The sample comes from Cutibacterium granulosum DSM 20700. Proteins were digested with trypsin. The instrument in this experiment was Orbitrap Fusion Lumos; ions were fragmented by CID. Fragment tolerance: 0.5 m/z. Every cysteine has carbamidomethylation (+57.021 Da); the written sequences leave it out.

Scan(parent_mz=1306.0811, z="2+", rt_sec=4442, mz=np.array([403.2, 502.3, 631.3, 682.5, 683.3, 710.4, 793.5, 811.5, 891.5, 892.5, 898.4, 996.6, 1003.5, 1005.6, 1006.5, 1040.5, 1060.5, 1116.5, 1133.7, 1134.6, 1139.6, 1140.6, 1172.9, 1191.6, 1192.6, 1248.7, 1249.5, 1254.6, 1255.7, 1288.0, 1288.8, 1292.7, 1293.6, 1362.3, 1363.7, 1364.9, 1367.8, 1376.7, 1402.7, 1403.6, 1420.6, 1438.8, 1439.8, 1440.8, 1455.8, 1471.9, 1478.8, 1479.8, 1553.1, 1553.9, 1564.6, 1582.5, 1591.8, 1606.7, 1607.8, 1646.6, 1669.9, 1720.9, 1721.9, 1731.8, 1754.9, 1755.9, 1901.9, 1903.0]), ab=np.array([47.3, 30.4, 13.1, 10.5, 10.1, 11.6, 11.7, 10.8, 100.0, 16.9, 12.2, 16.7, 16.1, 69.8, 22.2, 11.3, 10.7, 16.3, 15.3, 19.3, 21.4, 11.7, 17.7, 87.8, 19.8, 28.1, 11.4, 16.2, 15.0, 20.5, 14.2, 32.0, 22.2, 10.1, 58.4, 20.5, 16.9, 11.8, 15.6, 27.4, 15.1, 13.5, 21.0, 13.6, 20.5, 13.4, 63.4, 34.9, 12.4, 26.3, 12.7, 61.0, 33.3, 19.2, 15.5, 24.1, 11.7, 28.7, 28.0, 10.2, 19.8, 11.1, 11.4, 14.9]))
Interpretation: YGNLFDM[Oxidation]YLDATGENPYEVPMR (prob. 0.99)
Modifications: oxidation on M7 | Molecular formula: C116H167N27O38S2 | Theoretical neutral mass: 2610.1407 Da | Precursor error: +2.7 ppm | Share of listed intensity explained: 66% | Backbone bonds with an ion: 13 of 21 | Species: Cutibacterium granulosum
Marked peaks: 403.2 [y3]; 502.3 [y4]; 631.3 [y5]; 682.5 [y12++ or a6]; 710.4 [b6]; 891.5 [y7]; 892.5 [y7 iso1]; 1003.5 [b8-NH3]; 1005.6 [y8]; 1006.5 [y8 iso1]; 1116.5 [b9-NH3]; 1133.7 [b9]; 1134.6 [y9]; 1191.6 [y10]; 1192.6 [y10 iso1]; 1248.7 [b10]; 1292.7 [y11]; 1293.6 [y11 iso1]; 1363.7 [y12]; 1402.7 [b12-H2O]; 1403.6 [b12-NH3]; 1420.6 [b12]; 1478.8 [y13]; 1479.8 [y13 iso1]; 1591.8 [y14]; 1606.7 [b14]; 1607.8 [b14 iso1]; 1720.9 [b15]; 1721.9 [b15 iso1]; 1754.9 [y15]; 1755.9 [y15 iso1]; 1901.9 [y16]; 1903.0 [y16 iso1]